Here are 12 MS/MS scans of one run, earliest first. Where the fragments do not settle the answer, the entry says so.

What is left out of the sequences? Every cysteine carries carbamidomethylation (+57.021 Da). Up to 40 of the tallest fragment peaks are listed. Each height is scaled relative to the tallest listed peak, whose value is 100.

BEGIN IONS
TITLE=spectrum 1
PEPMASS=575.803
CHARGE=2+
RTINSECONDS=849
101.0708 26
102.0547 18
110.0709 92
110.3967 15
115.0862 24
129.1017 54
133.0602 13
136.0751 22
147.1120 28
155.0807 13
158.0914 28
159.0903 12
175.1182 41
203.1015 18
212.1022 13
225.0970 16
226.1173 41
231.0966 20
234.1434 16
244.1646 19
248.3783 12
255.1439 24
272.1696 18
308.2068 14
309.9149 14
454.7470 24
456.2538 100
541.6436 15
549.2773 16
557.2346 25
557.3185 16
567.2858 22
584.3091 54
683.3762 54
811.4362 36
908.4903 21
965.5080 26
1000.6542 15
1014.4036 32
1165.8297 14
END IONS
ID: GGAGPQVQPSPR (0.99)
Mods: none | Bonds covered: 8 of 11 | Termini: one end was not made by the enzyme
Ion assignments: y4 = 456.25; y6 = 683.38; y5 = 584.31; int. PQ = 226.12; y1 = 175.12; y7 = 811.44; a3 = 158.09; imm Q = 101.07; y9 = 965.51; y8++ = 454.75; y2-NH3 = 255.14; b7 = 567.29; y8 = 908.49; y2 = 272.17; b4-H2O = 225.10; b7-H2O = 549.28; int. GP = 155.08

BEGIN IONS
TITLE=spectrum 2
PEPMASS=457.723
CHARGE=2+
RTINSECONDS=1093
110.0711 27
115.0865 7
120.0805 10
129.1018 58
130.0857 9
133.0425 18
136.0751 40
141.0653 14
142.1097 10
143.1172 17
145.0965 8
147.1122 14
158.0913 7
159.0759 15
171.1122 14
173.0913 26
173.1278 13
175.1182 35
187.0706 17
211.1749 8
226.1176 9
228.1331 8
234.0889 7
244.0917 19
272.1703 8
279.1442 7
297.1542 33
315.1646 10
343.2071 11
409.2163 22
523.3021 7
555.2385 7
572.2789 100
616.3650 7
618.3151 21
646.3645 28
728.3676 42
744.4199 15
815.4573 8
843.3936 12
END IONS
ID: ADGVYYAR (0.99)
Mods: none | Bonds covered: 6 of 7 | Termini: one end was not made by the enzyme
Ion assignments: y4 = 572.28; y6 = 728.37; imm Y = 136.08; y1 = 175.12; y3 = 409.22; b3 = 244.09; b2 = 187.07; a2 = 159.08; y7 = 843.39; y1-NH3 = 158.09

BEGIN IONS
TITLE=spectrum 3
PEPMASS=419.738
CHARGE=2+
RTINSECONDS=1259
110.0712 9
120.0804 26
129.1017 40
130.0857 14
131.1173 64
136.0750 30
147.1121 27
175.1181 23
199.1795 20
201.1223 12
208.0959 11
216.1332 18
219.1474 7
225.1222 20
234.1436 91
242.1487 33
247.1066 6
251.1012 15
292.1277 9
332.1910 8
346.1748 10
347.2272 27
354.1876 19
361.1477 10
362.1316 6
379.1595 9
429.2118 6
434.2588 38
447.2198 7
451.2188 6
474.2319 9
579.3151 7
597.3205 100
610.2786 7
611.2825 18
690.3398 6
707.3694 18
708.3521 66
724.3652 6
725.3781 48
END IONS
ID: IQYSISK (0.95)
Mods: none | Bonds covered: 6 of 6 | Termini: one end was not made by the enzyme
Ion assignments: y5 = 597.32; y2 = 234.14; y6-NH3 = 708.35; y6 = 725.38; y1-H2O = 129.10; y4 = 434.26; b2 = 242.15; imm Y = 136.08; y1 = 147.11; y3 = 347.23; b2-NH3 = 225.12; y6-H2O++ = 354.19; y6-H2O = 707.37; y2-H2O = 216.13; int. YS = 251.10; y1-NH3 = 130.09; int. SI = 201.12; int. QYS-H2O = 361.15; int. QYS = 379.16; b4-H2O = 474.23; int. QY = 292.13; y5-H2O = 579.32; int. YSIS = 451.22

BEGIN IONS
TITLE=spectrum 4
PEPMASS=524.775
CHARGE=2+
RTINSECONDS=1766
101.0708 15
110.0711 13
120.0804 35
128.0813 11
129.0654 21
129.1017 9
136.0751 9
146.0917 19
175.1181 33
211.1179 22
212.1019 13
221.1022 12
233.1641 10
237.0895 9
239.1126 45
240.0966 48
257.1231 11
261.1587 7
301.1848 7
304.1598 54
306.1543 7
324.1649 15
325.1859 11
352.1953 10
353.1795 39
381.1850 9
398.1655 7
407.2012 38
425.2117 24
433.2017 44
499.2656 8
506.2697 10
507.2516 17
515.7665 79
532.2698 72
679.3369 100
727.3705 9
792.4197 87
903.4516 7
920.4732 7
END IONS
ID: QQLFVEER (0.99)
Mods: none | Bonds covered: 7 of 7 | Termini: one end was not made by the enzyme
Ion assignments: y5 = 679.34; y6 = 792.42; precursor-H2O++ = 515.77; y4 = 532.27; y2 = 304.16; b2-NH3 = 240.10; b2-H2O = 239.11; y3 = 433.20; b3-NH3 = 353.18; imm F = 120.08; y1 = 175.12; a1 = 101.07; b2 = 257.12; b3-H2O = 352.20; int. LF-CO = 233.16; b6-H2O = 727.37; b4-H2O = 499.27; int. LF = 261.16; y7-NH3 = 903.45; y7 = 920.47

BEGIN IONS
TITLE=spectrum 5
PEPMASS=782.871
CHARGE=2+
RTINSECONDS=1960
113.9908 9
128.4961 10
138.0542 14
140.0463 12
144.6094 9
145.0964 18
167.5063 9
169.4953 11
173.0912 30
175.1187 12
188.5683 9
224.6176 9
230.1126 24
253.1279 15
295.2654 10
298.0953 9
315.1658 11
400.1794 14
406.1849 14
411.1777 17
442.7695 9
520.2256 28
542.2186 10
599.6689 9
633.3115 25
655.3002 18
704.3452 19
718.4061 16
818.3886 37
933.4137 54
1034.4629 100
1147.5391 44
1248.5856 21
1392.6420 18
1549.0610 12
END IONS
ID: TAGSTLTDNALNCAR (0.99)
Mods: only the fixed ones | Bonds covered: 12 of 14 | Termini: one end was not made by the enzyme
Ion assignments: y9 = 1034.46; y8 = 933.41; y10 = 1147.54; y7 = 818.39; b2 = 173.09; y4 = 520.23; y5 = 633.31; b3 = 230.11; y11 = 1248.59; y6 = 704.35; y13 = 1392.64; a2 = 145.10; b5-H2O = 400.18; y3 = 406.18; y1 = 175.12

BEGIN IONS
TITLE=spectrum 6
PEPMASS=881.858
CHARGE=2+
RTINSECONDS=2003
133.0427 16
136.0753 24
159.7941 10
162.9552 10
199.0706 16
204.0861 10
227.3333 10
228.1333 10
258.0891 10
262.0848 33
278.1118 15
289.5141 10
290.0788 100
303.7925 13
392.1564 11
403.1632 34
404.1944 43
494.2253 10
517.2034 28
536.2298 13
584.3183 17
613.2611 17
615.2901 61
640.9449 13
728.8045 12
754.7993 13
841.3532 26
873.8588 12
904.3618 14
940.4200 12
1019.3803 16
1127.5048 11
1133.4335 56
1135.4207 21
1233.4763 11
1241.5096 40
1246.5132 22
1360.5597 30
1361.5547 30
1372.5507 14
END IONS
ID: CEININDCEPNPCK (0.90)
Mods: only the fixed ones | Bonds covered: 8 of 13 | Termini: one end was not made by the enzyme
Ion assignments: b2 = 290.08; y5 = 615.29; y9 = 1133.43; y3 = 404.19; b3 = 403.16; a2 = 262.08; y11 isotope = 1361.55; y11 = 1360.56; b4 = 517.20; b7-H2O = 841.35; y10 = 1246.51; b5-NH3 = 613.26; b8 = 1019.38; a1 = 133.04; y7 = 904.36; y12-NH3++ = 728.80; int. IN = 228.13; int. PC = 258.09

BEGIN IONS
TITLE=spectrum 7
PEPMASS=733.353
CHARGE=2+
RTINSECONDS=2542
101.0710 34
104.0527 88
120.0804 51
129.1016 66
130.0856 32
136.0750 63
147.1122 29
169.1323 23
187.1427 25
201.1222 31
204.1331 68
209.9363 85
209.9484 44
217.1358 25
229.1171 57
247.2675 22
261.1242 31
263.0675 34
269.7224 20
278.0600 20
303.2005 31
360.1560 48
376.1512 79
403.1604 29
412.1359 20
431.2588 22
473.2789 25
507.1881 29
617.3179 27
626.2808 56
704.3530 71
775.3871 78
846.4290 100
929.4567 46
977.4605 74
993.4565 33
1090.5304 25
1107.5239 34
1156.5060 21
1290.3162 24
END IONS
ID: LDMIM(+15.99)AASGEQVGK (0.55); else LDM(+15.99)IMAASGEQVGK (0.40)
Ion assignments, taking the likeliest candidate: y9 = 846.43; imm M = 104.05; y8 = 775.39; y7 = 704.35; y2 = 204.13; y1-H2O = 129.10; b2 = 229.12; b3 = 360.16; y10-CH4SO = 929.46; imm Q = 101.07; y10 = 993.46; y1-NH3 = 130.09; a2 = 201.12; y3 = 303.20; int. IM(+15.99) = 261.12; y1 = 147.11; int. DMIM(+15.99) = 507.19; y6 = 617.32; y4 = 431.26

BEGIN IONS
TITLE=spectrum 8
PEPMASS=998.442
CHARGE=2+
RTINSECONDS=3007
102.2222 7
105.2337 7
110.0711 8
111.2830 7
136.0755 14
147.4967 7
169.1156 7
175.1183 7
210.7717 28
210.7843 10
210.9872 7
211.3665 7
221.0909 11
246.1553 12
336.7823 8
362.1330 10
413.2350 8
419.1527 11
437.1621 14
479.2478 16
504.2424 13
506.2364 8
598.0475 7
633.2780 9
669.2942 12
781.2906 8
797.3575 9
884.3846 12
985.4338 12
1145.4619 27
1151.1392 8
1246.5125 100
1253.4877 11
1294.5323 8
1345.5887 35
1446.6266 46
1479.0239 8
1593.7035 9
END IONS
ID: ESYGLTVTCTSQYMEAR (0.99)
Mods: only the fixed ones | Bonds covered: 12 of 16 | Termini: one end was not made by the enzyme
Ion assignments: y10 = 1246.51; y12 = 1446.63; y11 = 1345.59; y9 = 1145.46; imm Y = 136.08; b4 = 437.16; y5 = 669.29; y7 = 884.38; y8 = 985.43; y2 = 246.16; b4-H2O = 419.15; int. YG = 221.09; b3-H2O = 362.13; y6 = 797.36; b6-H2O = 633.28; y4 = 506.24; y1 = 175.12

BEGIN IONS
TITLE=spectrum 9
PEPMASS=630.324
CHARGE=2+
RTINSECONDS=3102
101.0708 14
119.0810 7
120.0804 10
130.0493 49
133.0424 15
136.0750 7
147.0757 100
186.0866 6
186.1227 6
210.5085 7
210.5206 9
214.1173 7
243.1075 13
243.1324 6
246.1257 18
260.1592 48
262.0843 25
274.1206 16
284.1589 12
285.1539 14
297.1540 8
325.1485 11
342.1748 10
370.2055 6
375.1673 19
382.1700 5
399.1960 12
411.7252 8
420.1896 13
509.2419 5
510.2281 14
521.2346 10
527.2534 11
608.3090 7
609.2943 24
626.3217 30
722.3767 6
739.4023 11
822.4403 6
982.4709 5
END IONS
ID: QNVGQVITCLQ (0.99)
Mods: only the fixed ones | Bonds covered: 9 of 10 | Termini: one end was not made by the enzyme
Ion assignments: y1 = 147.08; y1-NH3 = 130.05; y2 = 260.16; b6 = 626.32; int. TC = 262.08; b6-NH3 = 609.29; int. ITC = 375.17; int. CL-CO = 246.13; int. CL = 274.12; imm C(cam) = 133.04; b5-NH3 = 510.23; a1 = 101.07; int. VGQ = 285.15; y3 = 420.19; b2 = 243.11; b4 = 399.20; b3-NH3 = 325.15; b7 = 739.40; b5 = 527.25; y4 = 521.23; b3 = 342.17; b6-H2O = 608.31; int. NV = 214.12; b7-NH3 = 722.38; y2-NH3 = 243.13; int. NV-CO = 186.12; int. GQ = 186.09; b8-H2O = 822.44; b5-H2O = 509.24; b4-NH3 = 382.17; b9-H2O = 982.47

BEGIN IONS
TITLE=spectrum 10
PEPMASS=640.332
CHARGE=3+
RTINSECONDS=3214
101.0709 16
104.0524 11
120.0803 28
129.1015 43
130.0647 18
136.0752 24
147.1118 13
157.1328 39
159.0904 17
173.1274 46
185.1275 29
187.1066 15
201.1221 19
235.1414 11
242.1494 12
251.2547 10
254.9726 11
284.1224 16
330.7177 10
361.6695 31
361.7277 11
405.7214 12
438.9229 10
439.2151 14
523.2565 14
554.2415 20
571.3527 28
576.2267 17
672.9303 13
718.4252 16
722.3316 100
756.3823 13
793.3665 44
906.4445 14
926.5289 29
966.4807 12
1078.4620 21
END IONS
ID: AILNTQDVSAIAPADYEK (0.90)
Mods: none | Bonds covered: 8 of 17 | Termini: one end was not made by the enzyme
Ion assignments: y6 = 722.33; y7 = 793.37; y1-H2O = 129.10; a2 = 157.13; y6++ = 361.67; b2 = 185.13; imm Y = 136.08; y4 = 554.24; y2-NH3++ = 130.06; int. PADYE = 576.23; int. PAD = 284.12; imm Q = 101.07; int. VS = 187.11; y8 = 906.44; y3 = 439.22; b7 = 756.38; y1 = 147.11

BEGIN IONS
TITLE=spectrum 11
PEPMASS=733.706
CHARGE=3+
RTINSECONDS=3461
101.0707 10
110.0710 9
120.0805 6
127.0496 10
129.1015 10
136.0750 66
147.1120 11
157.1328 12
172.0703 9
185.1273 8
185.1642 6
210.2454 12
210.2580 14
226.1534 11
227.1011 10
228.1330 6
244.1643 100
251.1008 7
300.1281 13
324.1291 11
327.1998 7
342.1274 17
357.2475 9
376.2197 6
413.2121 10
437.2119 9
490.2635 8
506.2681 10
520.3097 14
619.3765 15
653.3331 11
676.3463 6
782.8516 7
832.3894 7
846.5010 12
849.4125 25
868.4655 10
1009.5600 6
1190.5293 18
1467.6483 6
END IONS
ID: none found

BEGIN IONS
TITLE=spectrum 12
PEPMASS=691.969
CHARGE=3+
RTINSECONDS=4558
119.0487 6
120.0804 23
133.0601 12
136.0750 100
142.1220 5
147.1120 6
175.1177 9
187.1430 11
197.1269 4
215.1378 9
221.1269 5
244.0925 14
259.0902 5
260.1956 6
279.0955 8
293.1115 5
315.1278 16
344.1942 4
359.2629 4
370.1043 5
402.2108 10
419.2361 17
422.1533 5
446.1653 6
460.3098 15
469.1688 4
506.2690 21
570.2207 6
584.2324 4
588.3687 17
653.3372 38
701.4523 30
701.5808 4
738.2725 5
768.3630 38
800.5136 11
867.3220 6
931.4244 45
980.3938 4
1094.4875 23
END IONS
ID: DQAMYEELYYDFSPFR (0.99)
Mods: none | Bonds covered: 11 of 15 | Termini: one end was not made by the enzyme
Ion assignments: imm Y = 136.08; y7 = 931.42; y5 = 653.34; y6 = 768.36; imm F = 120.08; y8 = 1094.49; y4 = 506.27; y3 = 419.24; b3 = 315.13; b2 = 244.09; y3-NH3 = 402.21; y1 = 175.12; int. YD = 279.10; b4 = 446.17; b6 = 738.27; int. EE = 259.09; int. YE = 293.11; int. YEE = 422.15; b8 = 980.39

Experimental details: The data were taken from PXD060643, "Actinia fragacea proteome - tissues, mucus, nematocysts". Organism: Actinia fragacea. Sample conditions: extract: SDT buffer protein extract, trypsin digest. Digestion was done with trypsin. Run on Q Exactive HF.